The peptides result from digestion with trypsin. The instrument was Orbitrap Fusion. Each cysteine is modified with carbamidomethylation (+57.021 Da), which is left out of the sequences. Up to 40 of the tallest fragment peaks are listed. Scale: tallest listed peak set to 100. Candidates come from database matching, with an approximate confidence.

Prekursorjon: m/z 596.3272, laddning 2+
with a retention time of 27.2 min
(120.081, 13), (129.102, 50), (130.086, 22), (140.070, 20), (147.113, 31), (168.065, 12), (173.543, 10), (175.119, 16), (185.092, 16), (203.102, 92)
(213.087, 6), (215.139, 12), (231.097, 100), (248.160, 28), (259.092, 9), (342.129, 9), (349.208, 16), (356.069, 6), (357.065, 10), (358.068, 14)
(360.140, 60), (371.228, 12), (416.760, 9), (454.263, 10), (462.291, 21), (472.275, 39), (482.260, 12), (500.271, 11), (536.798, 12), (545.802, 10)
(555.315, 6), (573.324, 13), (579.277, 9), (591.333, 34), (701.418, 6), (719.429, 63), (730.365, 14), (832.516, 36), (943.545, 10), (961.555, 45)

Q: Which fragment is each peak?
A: y1+ 147.11, y2+ 248.16, y3+ 349.21, y4+ 462.29, y5+ 591.33, y6+ 719.43, y7+ 832.52, y7++ 416.76, y8+ 961.56, y9++ 545.80, b2+ 231.10, b3+ 360.14, b6+ 730.37, y1-H2O+ 129.10, y1-NH3+ 130.09, y5-H2O+ 573.32, y6-H2O+ 701.42, y8-H2O+ 943.55, y8-H2O++ 472.28, y9-H2O++ 536.80, b2-H2O+ 213.09, b3-H2O+ 342.13, a2+ 203.10, internal LT 215.14, internal EE 259.09, internal EIK 371.23, internal EEIK 500.27

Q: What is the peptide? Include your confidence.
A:
- TEEIKELTTK	high